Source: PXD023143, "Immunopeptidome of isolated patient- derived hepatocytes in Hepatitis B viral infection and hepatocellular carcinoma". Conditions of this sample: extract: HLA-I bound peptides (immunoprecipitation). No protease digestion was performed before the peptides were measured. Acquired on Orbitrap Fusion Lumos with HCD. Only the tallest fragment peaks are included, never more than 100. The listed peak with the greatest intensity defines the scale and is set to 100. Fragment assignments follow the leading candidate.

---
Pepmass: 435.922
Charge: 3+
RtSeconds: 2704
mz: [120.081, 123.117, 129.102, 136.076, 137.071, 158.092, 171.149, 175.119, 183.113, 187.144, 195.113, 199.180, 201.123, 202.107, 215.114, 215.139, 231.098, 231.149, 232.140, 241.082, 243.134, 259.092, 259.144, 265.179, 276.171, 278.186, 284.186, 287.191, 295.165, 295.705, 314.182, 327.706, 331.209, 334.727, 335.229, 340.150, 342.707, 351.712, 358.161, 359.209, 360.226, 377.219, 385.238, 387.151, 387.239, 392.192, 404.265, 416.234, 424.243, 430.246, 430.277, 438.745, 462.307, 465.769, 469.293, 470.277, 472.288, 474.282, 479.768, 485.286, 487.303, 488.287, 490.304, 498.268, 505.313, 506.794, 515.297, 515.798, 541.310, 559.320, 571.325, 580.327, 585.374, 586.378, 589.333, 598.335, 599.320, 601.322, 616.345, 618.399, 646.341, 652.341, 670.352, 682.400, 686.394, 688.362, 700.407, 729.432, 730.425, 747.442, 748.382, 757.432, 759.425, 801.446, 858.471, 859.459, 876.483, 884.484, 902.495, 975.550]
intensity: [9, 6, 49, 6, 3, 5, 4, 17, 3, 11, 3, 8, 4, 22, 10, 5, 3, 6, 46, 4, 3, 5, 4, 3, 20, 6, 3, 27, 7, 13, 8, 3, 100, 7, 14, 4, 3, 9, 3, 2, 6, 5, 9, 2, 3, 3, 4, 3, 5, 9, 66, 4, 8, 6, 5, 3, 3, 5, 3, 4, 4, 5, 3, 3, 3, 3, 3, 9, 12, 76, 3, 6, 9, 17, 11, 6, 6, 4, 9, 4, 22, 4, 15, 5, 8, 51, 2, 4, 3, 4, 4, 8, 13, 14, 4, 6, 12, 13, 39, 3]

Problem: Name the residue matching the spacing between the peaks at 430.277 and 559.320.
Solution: A gap of 129.043 fits glutamate (E), residue mass 129.043.

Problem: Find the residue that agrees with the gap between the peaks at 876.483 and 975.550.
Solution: It works out to 99.067, which fits valine (V) (residue mass 99.068).

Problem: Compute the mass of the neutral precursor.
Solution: 1304.744 Da, i.e. (m/z − 1.00728) × 3.

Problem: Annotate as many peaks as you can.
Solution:
- 175.119: y1
- 232.140: y2
- 331.209: y3
- 430.277: y4
- 559.320: y5
- 688.362: y6
- 801.446: y7
- 902.495: y8
- 515.798: y9^2
- 589.333: y10^2
- 276.171: b2
- 404.265: b3
- 505.313: b4
- 618.399: b5
- 747.442: b6
- 876.483: b7
- 438.745: b7^2
- 975.550: b8
- 158.092: y1-NH3
- 215.114: y2-NH3
- 314.182: y3-NH3
- 541.310: y5-H2O
- 670.352: y6-H2O
- 884.484: y8-H2O
- 506.794: y9-H2O^2
- 580.327: y10-H2O^2
- 259.144: b2-NH3
- 387.239: b3-NH3
- 487.303: b4-H2O
- 729.432: b6-H2O
- 858.471: b7-H2O
- 859.459: b7-NH3
- 479.768: b8-NH3^2
- 430.246: precursor-NH3^3
- 187.144: internal TI-CO
- 215.139: internal TI
- 231.098: internal EE-CO
- 241.082: internal EE-H2O
- 243.134: internal IE
- 259.092: internal EE
- 340.150: internal EEV-H2O
- 358.161: internal EEV
- 359.209: internal FKT-H2O
- 377.219: internal FKT
- 490.304: internal FKTI
- 120.081: immonium F

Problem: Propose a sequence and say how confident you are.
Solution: KFKTIEEVVGR (confidence 0.99)

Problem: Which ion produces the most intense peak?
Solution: That's y3 at m/z 331.209, in other words the last 3 residues (VGR), charge 1+.

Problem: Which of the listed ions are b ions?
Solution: b2, b3, b4, b5, b6, b7 and b8.